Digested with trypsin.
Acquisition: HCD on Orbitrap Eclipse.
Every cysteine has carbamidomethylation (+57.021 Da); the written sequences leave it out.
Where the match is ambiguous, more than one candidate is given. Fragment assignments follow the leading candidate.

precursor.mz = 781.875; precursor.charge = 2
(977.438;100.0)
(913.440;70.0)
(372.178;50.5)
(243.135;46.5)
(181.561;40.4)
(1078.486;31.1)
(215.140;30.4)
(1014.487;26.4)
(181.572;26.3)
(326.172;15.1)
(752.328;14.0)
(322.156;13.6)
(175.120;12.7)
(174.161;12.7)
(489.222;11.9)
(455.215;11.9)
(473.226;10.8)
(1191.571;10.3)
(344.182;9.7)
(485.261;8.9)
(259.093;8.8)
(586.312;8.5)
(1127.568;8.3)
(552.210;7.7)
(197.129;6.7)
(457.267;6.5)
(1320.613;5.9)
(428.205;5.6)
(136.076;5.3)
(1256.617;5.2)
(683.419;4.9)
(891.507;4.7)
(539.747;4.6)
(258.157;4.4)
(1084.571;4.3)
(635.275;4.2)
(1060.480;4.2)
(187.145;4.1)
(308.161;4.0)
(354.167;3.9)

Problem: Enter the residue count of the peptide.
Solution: Residues: 13.

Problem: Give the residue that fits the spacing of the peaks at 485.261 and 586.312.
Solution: The observed gap, 101.051, agrees with the residue mass of threonine (T), 101.048.

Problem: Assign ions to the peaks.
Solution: 175.120 = y1, 215.140 = a2, 243.135 = b2, 258.157 = y2-CH4SO, 259.093 = internal EE, 322.156 = y2, 344.182 = a3, 354.167 = b3-H2O, 372.178 = b3, 457.267 = a4, 473.226 = internal EEIT, 485.261 = b4, 489.222 = y8++, 539.747 = y9++, 552.210 = y4, 586.312 = b5, 752.328 = y6, 913.440 = y8-CH4SO, 977.438 = y8, 1014.487 = y9-CH4SO, 1060.480 = y9-H2O, 1078.486 = y9, 1127.568 = y10-CH4SO, 1191.571 = y10, 1256.617 = y11-CH4SO, 1320.613 = y11

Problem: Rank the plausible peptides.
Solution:
1. LEEITPQSIDDM[+15.9949]R (prob. 99%)

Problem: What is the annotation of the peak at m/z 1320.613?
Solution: The ion y11 gives the peak at m/z 1320.613; it corresponds to the last 11 residues (EITPQSIDDMR), charge 1+.

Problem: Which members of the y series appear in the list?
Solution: y1, y2, y4, y6, y8, y9, y10 and y11.